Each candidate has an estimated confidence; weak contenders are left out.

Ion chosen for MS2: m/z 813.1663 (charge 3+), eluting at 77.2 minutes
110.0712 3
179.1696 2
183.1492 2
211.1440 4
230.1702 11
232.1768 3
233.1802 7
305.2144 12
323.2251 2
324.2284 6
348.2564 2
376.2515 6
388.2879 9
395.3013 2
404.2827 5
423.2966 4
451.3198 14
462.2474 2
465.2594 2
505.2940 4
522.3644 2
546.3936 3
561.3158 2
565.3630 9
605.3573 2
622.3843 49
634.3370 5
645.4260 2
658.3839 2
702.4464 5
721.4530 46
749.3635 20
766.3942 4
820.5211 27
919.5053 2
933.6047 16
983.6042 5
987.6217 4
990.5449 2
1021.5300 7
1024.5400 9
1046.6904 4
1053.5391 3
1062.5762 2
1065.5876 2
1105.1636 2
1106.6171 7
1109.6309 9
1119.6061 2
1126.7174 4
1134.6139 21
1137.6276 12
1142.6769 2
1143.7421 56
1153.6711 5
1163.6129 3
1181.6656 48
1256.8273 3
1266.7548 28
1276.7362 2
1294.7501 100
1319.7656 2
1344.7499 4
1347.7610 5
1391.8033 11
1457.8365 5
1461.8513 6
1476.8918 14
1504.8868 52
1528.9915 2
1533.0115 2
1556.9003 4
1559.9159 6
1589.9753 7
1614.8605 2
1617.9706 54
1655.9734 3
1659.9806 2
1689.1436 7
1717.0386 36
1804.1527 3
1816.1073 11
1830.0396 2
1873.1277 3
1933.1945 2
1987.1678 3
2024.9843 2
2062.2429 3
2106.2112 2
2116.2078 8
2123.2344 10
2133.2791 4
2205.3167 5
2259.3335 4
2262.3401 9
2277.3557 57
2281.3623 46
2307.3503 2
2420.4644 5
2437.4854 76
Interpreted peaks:
| m/z | ion |
|---|---|
| 451.3198 | y1 +K(+304.21) |
| 565.3630 | y2 +N |
| 622.3843 | y3 +G |
| 721.4530 | y4 +V |
| 820.5211 | y5 +V |
| 933.6047 | y6 +L |
| 1046.6904 | y7 +L |
| 1143.7421 | y8 +P |
| 1256.8273 | y9 +I |
| 1804.1527 | y11 +DK(+304.21) |
| 1933.1945 | y12 +E |
| 2062.2429 | y13 +E |
| 376.2515 | b1 +(+304.21)-A |
| 505.2940 | b2 +E |
| 634.3370 | b3 +E |
| 749.3635 | b4 +D |
| 1181.6656 | b5 +K(+304.21) |
| 1294.7501 | b6 +I |
| 1391.8033 | b7 +P |
| 1504.8868 | b8 +L |
| 1617.9706 | b9 +L |
| 1717.0386 | b10 +V |
| 1816.1073 | b11 +V |
| 1873.1277 | b12 +G |
| 1987.1678 | b13 +N |
| 605.3573 | y3-NH3 |
| 1126.7174 | y8-NH3 |
| 1276.7362 | b6-H2O |
| 348.2564 | a1 |
| 1153.6711 | a5 |
| 1266.7548 | a6 |
| 1476.8918 | a8 |
| 1589.9753 | a9 |
| 2437.4854 | prec |
| 183.1492 | internal-IP-CO |
| 211.1440 | internal-IP |
| 324.2284 | internal-IPL |
| 423.2966 | internal-PLLV |
| 522.3644 | internal-PLLVV |
| 546.3936 | internal-K(+304.21)I |
| 305.2144 | tag ion |
Rank 1: (+304.21)-AEEDK(+304.21)IPLLVVGNK(+304.21) (confidence 0.99)
Theoretical neutral mass: 2436.4773 Da
Precursor mass error: -0.1 ppm
Bonds covered: 13 of 13
Source protein: Ras-related protein Ral-B (Ralb, P36860)
Protein's organism: Rattus norvegicus
Observed mass: 2436.477 Da

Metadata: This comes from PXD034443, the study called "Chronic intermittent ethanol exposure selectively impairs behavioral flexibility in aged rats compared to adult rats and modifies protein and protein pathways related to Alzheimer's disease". Source species: Rattus norvegicus. Experimental condition: material: hippocampus; time: aged (70 weeks old at start); tmt mix: ethanol gavage and water gavage rats; fraction: 8. enzyme=trypsin. The peptides were measured on Q Exactive HF.